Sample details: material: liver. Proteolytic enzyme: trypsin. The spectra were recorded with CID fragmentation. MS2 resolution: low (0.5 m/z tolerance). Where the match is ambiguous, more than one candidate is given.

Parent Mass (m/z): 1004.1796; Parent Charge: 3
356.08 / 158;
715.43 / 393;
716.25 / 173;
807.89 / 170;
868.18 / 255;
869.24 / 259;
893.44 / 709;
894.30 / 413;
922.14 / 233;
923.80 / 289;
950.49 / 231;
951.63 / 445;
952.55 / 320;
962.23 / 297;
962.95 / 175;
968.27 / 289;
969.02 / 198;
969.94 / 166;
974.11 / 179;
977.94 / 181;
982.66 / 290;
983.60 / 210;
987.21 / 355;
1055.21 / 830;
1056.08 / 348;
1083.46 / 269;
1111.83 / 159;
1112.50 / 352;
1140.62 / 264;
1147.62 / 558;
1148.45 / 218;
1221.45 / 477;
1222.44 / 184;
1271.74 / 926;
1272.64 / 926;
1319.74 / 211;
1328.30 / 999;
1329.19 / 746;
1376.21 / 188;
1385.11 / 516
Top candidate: [+57.0215]-GQILTM[+15.9949]ANPIIGNGGAPDTTARDELGLNK
ID confidence: very low, 35%
Not ruled out: none found
Precursor neutral mass: 3009.517 Da
Annotated peaks:
356.08 / 158 (b3);
715.43 / 393 (y13(2+));
716.25 / 173 (?);
807.89 / 170 (y16(2+));
868.18 / 255 (?);
869.24 / 259 (?);
893.44 / 709 (y18(2+));
894.30 / 413 (?);
922.14 / 233 (?);
923.80 / 289 (y27(3+));
950.49 / 231 (?);
951.63 / 445 (?);
952.55 / 320 (?);
962.23 / 297 (?);
962.95 / 175 (?);
968.27 / 289 (?);
969.02 / 198 (?);
969.94 / 166 (?);
974.11 / 179 (?);
977.94 / 181 (?);
982.66 / 290 (?);
983.60 / 210 (?);
987.21 / 355 (?);
1055.21 / 830 (y21(2+));
1056.08 / 348 (?);
1083.46 / 269 (?);
1111.83 / 159 (y22(2+) or b22(2+));
1112.50 / 352 (?);
1140.62 / 264 (?);
1147.62 / 558 (y23(2+));
1148.45 / 218 (?);
1221.45 / 477 (y24(2+));
1222.44 / 184 (?);
1271.74 / 926 (y25(2+));
1272.64 / 926 (?);
1319.74 / 211 (?);
1328.30 / 999 (y26(2+));
1329.19 / 746 (?);
1376.21 / 188 (?);
1385.11 / 516 (y27(2+))